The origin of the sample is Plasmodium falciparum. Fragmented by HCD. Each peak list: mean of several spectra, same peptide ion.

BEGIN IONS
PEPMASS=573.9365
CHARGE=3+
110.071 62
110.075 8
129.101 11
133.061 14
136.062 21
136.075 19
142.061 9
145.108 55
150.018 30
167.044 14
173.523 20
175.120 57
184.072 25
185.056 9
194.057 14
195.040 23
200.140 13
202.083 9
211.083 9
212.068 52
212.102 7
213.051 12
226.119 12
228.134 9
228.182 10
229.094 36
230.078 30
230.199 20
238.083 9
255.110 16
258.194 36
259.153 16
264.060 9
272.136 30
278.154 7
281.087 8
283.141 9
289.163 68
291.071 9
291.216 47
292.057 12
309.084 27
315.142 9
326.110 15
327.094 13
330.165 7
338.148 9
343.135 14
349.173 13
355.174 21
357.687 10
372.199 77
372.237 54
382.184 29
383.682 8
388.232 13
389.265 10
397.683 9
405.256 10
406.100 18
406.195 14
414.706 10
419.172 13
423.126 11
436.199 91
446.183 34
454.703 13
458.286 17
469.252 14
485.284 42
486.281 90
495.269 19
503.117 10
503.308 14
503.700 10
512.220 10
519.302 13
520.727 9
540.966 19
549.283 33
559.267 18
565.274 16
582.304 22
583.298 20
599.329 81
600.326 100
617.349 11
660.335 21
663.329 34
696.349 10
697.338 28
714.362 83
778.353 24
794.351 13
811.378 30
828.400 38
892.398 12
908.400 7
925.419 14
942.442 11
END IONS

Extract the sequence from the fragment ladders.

For the precursor at m/z 573.9365 in charge state 3+, the neutral mass is 1718.788 Da.

y ions: C-terminus first, starting mass water plus a proton (19.018):
y1 175.120: +156.102 = R
y2 289.163: +114.043 = N
y3 436.199: +147.036 = M(+15.99)
y4 549.283: +113.084 = L/I
y5 663.329: +114.046 = N
y6 778.353: +115.024 = D
y7 892.398: +114.045 = N
The last y ion falls 827.40 short of MH+, which corresponds to a gap, left open

b ladder, starting at 1.007 for a proton, read from the N-terminus:
b1 258.194: +257.187 = L/I with the terminal +144.10
b2 372.237: +114.043 = N
b3 486.281: +114.044 = N
b4 600.326: +114.045 = N
b5 714.362: +114.036 = N

Given the precursor mass, the b ion at 714.362 and the y ion at 892.398 break bonds that are 114.04 apart: N

The assignment is (itraq4)-INNNNNNDNIM(ox)NR, and calculation gives its mass as 1718.788 Da. The mass differences alone cannot distinguish L from I.

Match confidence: confident, 99%
Peak annotations:
600.326: b4
436.199: y3
486.281: b3
714.362: b5
599.329: y5-CH4SO
372.199: y3-CH4SO
289.163: y2
175.120: y1
145.108: tag ion
372.237: b2
485.284: y4-CH4SO
828.400: y7-CH4SO
229.094: internal NN
258.194: b1
663.329: y5
549.283: y4
272.136: y2-NH3
811.378: b6-NH3
230.078: internal ND
697.338: b5-NH3
778.353: y6
583.298: b4-NH3
230.199: a1
458.286: a3
343.135: internal NNN
469.252: b3-NH3
925.419: b7-NH3
200.140: internal NI-CO
419.172: y3-NH3
892.398: y7
942.442: y8-CH4SO
228.134: internal NI
202.083: internal ND-CO